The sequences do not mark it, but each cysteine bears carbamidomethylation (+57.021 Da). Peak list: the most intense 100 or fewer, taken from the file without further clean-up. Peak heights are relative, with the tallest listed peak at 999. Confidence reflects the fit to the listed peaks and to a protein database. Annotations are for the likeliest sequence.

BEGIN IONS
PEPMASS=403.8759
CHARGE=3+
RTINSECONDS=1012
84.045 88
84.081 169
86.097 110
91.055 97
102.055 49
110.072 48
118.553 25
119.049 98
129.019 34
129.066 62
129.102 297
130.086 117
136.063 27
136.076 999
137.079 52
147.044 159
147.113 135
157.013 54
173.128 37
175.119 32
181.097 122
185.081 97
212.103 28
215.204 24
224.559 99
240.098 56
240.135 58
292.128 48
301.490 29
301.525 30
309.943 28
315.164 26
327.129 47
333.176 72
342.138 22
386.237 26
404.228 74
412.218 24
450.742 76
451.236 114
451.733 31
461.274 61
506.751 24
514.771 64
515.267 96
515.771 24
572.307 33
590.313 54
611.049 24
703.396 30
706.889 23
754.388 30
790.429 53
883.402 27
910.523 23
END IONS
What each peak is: 147.113 y_1 +K, 333.176 y_3 +GE, 461.274 y_4 +K, 590.313 y_5 +E, 703.396 y_6 +L, 790.429 y_7 +S, 292.128 b_2 +YQ, 129.102 y_1-18, 130.086 y_1-17, 315.164 y_3-18, 572.307 y_5-18, 450.742 y_8-18^2+, 451.236 y_8-17^2+, 514.771 y_9-18^2+, 515.267 y_9-17^2+, 84.045 immonium E-18, 84.081 immonium K-17, 86.097 immonium L/I, 102.055 immonium E, 136.076 immonium Y, 137.079 immonium Y 13C, 515.771 y_9-17^2+ 13C
Candidate sequences:
1) YQQSLEKGEK - 99%
Calculated monoisotopic mass: 1208.6037 Da
Precursor mass error: +1.8 ppm
Bonds covered: 7 of 9
Neutral mass: 1208.606 Da

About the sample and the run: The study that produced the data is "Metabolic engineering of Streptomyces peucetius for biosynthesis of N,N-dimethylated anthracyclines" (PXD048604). The sample was prepared from Streptomyces peucetius subsp. caesius. The proteins were cleaved with trypsin. Note that the data were acquired on Q Exactive HF with HCD fragmentation.